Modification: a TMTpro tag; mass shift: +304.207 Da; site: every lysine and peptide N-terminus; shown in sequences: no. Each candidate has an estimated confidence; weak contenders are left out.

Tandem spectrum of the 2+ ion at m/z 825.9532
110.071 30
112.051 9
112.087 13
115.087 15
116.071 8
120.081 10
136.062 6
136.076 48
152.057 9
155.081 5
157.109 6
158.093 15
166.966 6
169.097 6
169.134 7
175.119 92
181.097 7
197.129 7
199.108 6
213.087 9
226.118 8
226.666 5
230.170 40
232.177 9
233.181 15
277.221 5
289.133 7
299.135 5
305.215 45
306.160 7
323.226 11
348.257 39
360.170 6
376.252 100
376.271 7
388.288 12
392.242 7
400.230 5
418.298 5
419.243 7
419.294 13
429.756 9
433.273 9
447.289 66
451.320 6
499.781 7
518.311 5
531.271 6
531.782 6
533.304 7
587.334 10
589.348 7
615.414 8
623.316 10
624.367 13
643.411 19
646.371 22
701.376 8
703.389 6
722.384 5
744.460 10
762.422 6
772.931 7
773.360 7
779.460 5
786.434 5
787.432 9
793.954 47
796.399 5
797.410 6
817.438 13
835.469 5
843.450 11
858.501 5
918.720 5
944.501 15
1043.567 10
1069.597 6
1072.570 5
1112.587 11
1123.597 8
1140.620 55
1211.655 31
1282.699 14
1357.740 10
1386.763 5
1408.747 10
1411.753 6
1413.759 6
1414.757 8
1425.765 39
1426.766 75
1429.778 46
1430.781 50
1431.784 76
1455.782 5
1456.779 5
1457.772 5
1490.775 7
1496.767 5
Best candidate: AAPVTGGM(+15.99)GAVLMR (confidence 0.99)
PTMs: oxidation on M8
Monoisotopic mass: 1649.8918 Da
Precursor mass error: +0.0 ppm
Share of listed intensity explained: 44%
Cleavages seen: 11 of 13
Species: Homo sapiens
Measured neutral mass: 1649.892 Da
Residues whose order the peaks leave open: P3-V4
Annotation: imm R-NH3 at 112.087 | y1-H2O at 157.109 | y1-NH3 at 158.093 | y1 at 175.119 | y2-NH3 at 289.133 | tag ion at 305.215 | y2 at 306.160 | a1 at 348.257 | b1 at 376.252 | y3 at 419.243 | a2 at 419.294 | b2 at 447.289 | y4 at 518.311 | y5 at 589.348 | a4 at 615.414 | b4 at 643.411 | y6 at 646.371 | b5 at 744.460 | y8-CH4SO at 786.434 | precursor-CH4SO^2 at 793.954 | precursor-NH3^2 at 817.438 | y9-CH4SO at 843.450 | b7 at 858.501 | y10-CH4SO at 944.501 | y11-CH4SO at 1043.567 | b10-CH4SO at 1069.597 | y12-CH4SO at 1140.620 | y13-CH4SO at 1211.655

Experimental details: Species sampled: Homo sapiens. Sample details: strain: LNCaP; material: nuclear lysate. Proteins were digested with trypsin. Fragmentation: HCD; instrument: Orbitrap Exploris 480.